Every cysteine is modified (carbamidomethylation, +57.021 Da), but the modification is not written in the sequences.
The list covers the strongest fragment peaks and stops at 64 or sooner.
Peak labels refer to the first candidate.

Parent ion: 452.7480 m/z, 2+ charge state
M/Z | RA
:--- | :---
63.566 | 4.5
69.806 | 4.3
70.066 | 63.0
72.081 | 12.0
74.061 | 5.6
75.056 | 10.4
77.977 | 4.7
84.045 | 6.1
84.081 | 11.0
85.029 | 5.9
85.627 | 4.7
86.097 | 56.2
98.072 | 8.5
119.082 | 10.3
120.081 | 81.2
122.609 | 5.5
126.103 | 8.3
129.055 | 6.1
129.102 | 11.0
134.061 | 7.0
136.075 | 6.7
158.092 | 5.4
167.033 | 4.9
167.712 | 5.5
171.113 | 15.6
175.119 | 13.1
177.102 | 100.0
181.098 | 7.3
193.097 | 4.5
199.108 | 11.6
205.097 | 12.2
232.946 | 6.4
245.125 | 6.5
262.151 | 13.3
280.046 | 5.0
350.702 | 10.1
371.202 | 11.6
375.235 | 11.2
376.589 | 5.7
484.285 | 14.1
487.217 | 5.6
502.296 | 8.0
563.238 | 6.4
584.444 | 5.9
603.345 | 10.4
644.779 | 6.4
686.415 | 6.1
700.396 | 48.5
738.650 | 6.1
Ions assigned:
  175.119 y1 +R
  262.151 y2 +S
  375.235 y3 +I
  603.345 y5 +DI
  700.396 y6 +P
  350.702 y6++
  205.097 b2 +FG
  158.092 y1-NH3
  245.125 y2-NH3
  177.102 a2
  70.066 imm(P)
  86.097 imm(L/I)
  120.081 imm(F)
Call: FGPDIISR
Est. probability: 0.98
Modified residues: none | Calculated mass: 903.4814 Da | Matched intensity: 62% | Backbone bonds with an ion: 5 of 7 | Order taken from the database: F1-G2, D4-I5

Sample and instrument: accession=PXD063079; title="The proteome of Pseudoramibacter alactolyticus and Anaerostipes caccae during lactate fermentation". Organisms in this study: Anaerostipes caccae and Pseudoramibacter alactolyticus. Mid-exponential cell pellets lysed by bead beating in deoxycholate/B-PER, TCA precipitation, reduction/alkylation, trypsin digestion, C18 tip cleanup; label-free nanoLC-MS/MS on Q Exactive, C18, positive mode, Top10 DDA. The sample: material: cells; time: mid-exponential phase. The proteins had been digested by trypsin. Fragmentation: HCD; instrument: Q Exactive.